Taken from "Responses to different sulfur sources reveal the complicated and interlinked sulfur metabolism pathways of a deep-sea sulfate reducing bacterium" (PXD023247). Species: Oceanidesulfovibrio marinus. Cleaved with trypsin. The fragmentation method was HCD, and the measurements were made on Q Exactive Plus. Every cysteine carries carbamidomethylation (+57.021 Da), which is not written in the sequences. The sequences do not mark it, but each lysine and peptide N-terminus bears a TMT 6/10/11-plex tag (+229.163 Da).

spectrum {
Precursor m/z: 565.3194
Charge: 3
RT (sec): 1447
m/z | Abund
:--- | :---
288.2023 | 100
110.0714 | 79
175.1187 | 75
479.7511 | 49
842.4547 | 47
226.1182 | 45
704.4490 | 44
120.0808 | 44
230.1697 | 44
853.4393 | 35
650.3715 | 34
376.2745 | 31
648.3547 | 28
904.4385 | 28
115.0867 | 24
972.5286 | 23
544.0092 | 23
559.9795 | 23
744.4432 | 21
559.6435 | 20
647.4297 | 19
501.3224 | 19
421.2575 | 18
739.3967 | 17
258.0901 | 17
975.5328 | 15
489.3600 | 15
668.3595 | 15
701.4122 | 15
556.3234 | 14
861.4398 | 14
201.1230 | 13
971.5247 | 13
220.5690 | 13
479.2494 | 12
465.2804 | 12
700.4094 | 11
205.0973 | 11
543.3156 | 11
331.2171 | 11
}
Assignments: 376.27: y1 +K; 489.36: y2 +L; 647.43: y4 +GT; 704.45: y5 +G; 421.26: y6²⁺ +H; 668.36: b4; 739.40: b5 +A; 853.44: b6 +N; 559.64: p-NH3³⁺; 110.07: immonium H; 120.08: immonium F; 230.17: cleaved tag; 559.98: p-NH3³⁺ 13C
Shortlist:
1. GFYAANHGGTLK (almost certain, 99%)
Mods: only the fixed ones
Monoisotopic mass: 1692.9353 Da
Precursor mass error: +0.6 ppm
Explained intensity: 37%
Termini: one end was not made by the enzyme
Order not shown by the fragments: G1-A4, G9-T10